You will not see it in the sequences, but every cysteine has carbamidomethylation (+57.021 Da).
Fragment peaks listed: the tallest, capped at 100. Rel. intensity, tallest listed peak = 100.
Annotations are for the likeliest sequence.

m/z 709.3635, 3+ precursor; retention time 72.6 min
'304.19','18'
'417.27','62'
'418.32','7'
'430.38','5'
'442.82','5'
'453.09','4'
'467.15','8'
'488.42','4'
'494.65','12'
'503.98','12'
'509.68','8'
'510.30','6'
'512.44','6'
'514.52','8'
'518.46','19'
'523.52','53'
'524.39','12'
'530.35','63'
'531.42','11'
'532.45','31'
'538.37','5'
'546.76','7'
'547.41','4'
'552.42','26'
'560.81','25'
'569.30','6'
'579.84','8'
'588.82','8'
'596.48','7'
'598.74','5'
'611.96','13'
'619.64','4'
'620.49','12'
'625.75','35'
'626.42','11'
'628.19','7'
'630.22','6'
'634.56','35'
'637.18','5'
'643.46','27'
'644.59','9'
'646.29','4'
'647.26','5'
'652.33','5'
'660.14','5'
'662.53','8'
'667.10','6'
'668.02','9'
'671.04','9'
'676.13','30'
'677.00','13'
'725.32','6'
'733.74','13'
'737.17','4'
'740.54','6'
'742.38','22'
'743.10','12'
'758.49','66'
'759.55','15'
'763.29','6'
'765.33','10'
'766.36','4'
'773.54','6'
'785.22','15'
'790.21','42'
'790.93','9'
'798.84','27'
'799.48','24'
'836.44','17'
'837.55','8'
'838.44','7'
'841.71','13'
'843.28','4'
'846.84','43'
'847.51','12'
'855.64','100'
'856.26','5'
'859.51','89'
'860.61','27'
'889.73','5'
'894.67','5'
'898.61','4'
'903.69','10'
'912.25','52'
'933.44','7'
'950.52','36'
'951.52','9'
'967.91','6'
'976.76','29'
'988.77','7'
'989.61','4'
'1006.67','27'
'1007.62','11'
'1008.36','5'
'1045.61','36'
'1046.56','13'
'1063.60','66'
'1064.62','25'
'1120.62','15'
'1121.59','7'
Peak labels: y2 at 304.19 | y3 at 417.27 | y4 at 530.35 | y5 at 643.46 | y6 at 758.49 | y7 at 859.51 | y8 at 1006.67 | y8^2+ at 503.98 | y9 at 1063.60 | b5 at 652.33 | b6 at 765.33 | b7 at 836.44 | b8 at 950.52 | b10 at 1120.62 | b10^2+ at 560.81 | b11^2+ at 634.56 | b13^2+ at 742.38 | b14^2+ at 798.84 | b15^2+ at 855.64 | b16^2+ at 912.25 | b17^2+ at 976.76 | y4-H2O at 512.44 | y5-NH3 at 626.42 | y6-H2O at 740.54 | b8-NH3 at 933.44 | b9-H2O^2+ or y9-H2O^2+ at 523.52 | y9^2+ or b9^2+ at 532.45 | y3 M+1 at 418.32 | y4 M+1 at 531.42 | y5 M+1 at 644.59 | y6 M+1 at 759.55 | b6 M+1 at 766.36 | b7 M+1 at 837.55 | y7 M+1 at 860.61 | b8 M+1 at 951.52 | y8 M+1 at 1007.62 | y9 M+1 at 1064.62 | b10 M+1 at 1121.59
Match: GYHYMLANLGFTDILLER - 99%
Chemical formula: C98H148N24O27S
Precursor mass error: +1.0 ppm
Share of listed intensity explained: 62%
Cleavages seen: 13 of 17
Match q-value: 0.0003
Protein's organism: Rattus norvegicus
Neutral mass: 2125.069 Da
Order not fixed by the main ion series: G1-M5

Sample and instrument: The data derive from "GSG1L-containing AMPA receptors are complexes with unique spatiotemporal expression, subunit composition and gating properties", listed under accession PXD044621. This one is from Rattus norvegicus. The sample: material: brain membranes; extract: affinity purified protein complexes, in-gel tryptic digest. Digest: trypsin. Instrument of acquisition: LTQ Orbitrap Elite. Fragment masses are of low resolution, good to about 0.5 m/z.